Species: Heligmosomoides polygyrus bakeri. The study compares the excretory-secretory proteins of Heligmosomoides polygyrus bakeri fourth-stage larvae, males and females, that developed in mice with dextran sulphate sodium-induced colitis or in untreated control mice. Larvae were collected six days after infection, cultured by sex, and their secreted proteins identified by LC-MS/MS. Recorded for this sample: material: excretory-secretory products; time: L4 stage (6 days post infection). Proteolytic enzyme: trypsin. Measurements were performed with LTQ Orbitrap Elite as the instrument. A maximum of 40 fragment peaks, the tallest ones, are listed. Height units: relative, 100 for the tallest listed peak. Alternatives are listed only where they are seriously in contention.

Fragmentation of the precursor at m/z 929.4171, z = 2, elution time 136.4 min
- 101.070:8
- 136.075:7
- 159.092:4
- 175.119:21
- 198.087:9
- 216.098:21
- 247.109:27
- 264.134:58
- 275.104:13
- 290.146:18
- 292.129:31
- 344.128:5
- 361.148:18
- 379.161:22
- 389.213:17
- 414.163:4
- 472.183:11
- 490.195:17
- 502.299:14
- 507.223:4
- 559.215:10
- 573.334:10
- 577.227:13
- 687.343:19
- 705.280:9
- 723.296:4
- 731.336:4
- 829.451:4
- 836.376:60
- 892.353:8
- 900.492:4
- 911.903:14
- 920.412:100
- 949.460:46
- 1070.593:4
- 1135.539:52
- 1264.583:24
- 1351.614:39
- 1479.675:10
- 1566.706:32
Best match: QYSQSEWIC(+45.99)NALVDR, 99%
Modified residues: methylthio (MMTS) blocking on C9; Elemental formula: C79H120N22O26S2; Matched intensity: 87%; Source protein: Lysozyme-1 (lys-1, G3C8W1); Protein's organism: Heligmosomoides polygyrus; Order taken from the database: Q1-Y2, C9-N10
Annotated peaks: y1 at 175.119, y2 at 290.146, y3 at 389.213, y4 at 502.299, y5 at 573.334, y7 at 836.376, y8 at 949.460, y9 at 1135.539, y10 at 1264.583, y11 at 1351.614, y12 at 1479.675, y13 at 1566.706, b2 at 292.129, b3 at 379.161, b4 at 507.223, b6 at 723.296, y12-H2O++ at 731.336, b2-NH3 at 275.104, b3-H2O at 361.148, b4-NH3 at 490.195, b5-NH3 at 577.227, b6-H2O at 705.280, b7-NH3 at 892.353, a1 at 101.070, a2 at 264.134, parent-H2O++ at 920.412, SQ-H2O internal at 198.087, SQ internal at 216.098, immonium Y at 136.075, immonium W at 159.092